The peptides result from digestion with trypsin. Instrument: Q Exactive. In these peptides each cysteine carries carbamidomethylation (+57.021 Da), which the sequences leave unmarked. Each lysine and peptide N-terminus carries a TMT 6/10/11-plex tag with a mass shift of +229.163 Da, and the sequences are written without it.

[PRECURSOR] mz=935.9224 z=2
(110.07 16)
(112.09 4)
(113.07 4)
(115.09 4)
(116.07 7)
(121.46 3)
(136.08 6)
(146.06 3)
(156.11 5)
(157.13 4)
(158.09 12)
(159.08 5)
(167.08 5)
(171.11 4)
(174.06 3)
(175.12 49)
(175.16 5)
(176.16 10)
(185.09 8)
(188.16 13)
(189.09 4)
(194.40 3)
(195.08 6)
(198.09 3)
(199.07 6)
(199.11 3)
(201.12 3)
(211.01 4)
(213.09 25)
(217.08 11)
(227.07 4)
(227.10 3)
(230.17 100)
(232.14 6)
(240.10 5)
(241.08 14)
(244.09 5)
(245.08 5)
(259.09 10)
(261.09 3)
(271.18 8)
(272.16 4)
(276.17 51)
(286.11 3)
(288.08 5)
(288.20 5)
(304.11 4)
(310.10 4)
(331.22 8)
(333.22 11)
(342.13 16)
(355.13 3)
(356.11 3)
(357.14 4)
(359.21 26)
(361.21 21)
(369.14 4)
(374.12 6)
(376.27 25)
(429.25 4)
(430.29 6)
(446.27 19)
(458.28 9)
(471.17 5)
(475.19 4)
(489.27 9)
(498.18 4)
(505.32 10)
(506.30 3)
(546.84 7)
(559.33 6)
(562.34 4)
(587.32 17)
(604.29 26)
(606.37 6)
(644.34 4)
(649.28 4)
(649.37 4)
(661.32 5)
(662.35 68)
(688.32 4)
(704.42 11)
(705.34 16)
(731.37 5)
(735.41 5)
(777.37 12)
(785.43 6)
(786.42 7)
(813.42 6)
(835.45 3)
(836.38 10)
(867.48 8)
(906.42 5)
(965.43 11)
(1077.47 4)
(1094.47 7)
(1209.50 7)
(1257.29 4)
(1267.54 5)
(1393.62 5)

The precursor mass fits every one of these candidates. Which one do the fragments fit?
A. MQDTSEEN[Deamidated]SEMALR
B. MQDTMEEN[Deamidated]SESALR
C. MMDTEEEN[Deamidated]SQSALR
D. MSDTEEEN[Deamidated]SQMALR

B
b and y ions matched: 7 for A, 15 for B, 4 for C and 3 for D.

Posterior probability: 99%
Identified fragments: 175.12 [y1]; 288.20 [y2]; 446.27 [y4]; 662.35 [y6]; 777.37 [y7]; 906.42 [y8]; 1267.54 [y11]; 361.21 [b1]; 489.27 [b2]; 604.29 [b3]; 705.34 [b4]; 836.38 [b5]; 965.43 [b6]; 1094.47 [b7]; 1209.50 [b8]; 158.09 [y1-NH3]; 271.18 [y2-NH3]; 429.25 [y4-NH3]; 644.34 [y6-H2O]; 333.22 [a1]; 272.16 [internal SAL]; 304.11 [internal SES]; 356.11 [internal EEN[Deamidated]-H2O]; 374.12 [internal EEN[Deamidated]]; 112.09 [immonium R-NH3]; 230.17 [cleaved tag]